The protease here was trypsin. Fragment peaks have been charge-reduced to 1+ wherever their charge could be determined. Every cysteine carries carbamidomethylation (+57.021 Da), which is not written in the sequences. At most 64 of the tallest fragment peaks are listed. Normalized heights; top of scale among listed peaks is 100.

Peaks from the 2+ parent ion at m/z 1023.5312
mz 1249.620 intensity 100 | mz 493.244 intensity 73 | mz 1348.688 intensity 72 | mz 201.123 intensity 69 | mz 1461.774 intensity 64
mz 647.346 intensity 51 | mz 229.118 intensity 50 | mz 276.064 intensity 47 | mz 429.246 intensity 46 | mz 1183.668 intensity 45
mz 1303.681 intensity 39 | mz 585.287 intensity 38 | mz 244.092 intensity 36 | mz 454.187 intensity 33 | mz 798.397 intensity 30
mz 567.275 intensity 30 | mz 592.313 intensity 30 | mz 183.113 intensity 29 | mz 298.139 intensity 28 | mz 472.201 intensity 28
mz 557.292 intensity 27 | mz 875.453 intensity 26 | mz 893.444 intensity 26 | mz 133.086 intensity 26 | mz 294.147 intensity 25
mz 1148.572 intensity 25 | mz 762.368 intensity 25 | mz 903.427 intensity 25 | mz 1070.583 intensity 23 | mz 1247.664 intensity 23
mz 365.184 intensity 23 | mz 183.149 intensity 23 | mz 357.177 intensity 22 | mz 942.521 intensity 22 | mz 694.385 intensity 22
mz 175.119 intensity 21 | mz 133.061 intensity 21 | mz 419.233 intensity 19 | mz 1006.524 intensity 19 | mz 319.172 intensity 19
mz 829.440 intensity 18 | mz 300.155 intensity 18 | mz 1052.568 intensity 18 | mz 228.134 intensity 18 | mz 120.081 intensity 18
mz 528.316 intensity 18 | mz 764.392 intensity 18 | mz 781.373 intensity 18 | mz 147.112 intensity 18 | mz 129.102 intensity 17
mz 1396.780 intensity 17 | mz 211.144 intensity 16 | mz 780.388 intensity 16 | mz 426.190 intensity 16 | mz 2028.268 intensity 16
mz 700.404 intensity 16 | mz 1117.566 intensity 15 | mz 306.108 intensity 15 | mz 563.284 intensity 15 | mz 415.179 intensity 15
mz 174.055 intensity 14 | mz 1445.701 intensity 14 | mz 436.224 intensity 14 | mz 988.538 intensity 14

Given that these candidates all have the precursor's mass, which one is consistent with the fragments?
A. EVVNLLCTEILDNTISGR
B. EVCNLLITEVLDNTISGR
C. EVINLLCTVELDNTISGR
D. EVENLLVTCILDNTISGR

Best fit: D
Matched b and y ion counts: 8 for A, 6 for B, 6 for C and 13 for D.

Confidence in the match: almost certain
Fragment matches: y(1) = 175.119 | a(2) = 201.123 | b(2) = 229.118 | y(3) = 319.172 | int ENL = 357.177 | b(4) = 472.201 | a(5) = 557.292 | b(5)-H2O = 567.275 | b(5) = 585.287 | y(6) = 647.346 | y(7) = 762.368 | y(8) = 875.453 | y(9) = 988.538 | y(10) = 1148.572 | y(11) = 1249.620 | y(12) = 1348.688 | y(13) = 1461.774